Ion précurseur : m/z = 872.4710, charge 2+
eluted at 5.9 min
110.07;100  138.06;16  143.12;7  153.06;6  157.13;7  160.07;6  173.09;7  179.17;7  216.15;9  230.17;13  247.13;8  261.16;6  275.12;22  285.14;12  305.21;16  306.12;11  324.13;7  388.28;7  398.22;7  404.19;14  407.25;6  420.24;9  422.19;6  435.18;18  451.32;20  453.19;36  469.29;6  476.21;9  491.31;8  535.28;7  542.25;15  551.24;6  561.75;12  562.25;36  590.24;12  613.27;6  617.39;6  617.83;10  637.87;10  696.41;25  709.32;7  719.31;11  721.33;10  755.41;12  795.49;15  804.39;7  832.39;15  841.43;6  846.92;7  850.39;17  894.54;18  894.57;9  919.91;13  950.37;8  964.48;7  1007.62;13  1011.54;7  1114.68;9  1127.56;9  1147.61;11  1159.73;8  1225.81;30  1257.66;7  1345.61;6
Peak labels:
- 451.32: y1
- 696.41: y3
- 795.49: y4
- 894.54: y5
- 1007.62: y6
- 453.19: b3
- 590.24: b4
- 850.39: b6
- 637.87: y8-NH3++
- 435.18: b3-H2O
- 719.31: b5-H2O
- 832.39: b6-H2O
- 562.25: a4
- 398.22: int. HFL
- 422.19: int. HHF
- 535.28: int. HHFL
- 110.07: immonium H
- 305.21: tag ion
Call: EWHHFLVVNMK(+304.21), 0.99
Mods: a TMTpro tag on K11
Monoisotopic mass: 1742.9251 Da
Precursor mass error: +1.3 ppm
Matched intensity: 47%
Bonds covered: 7 of 10
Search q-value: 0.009
Protein's organism: Homo sapiens
Neutral mass: 1742.927 Da
Stretches of unproven order: E1-H3, N9-M10

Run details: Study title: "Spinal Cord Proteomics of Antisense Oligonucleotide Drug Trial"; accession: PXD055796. Material from Homo sapiens was analysed. Recorded for this sample: run type: fraction series; material: spinal cord tissue; extract: high-pH reversed-phase peptide fraction; fraction: 05. Proteins were cut into peptides with trypsin. Fragment spectra were generated by HCD and measured on Orbitrap Astral.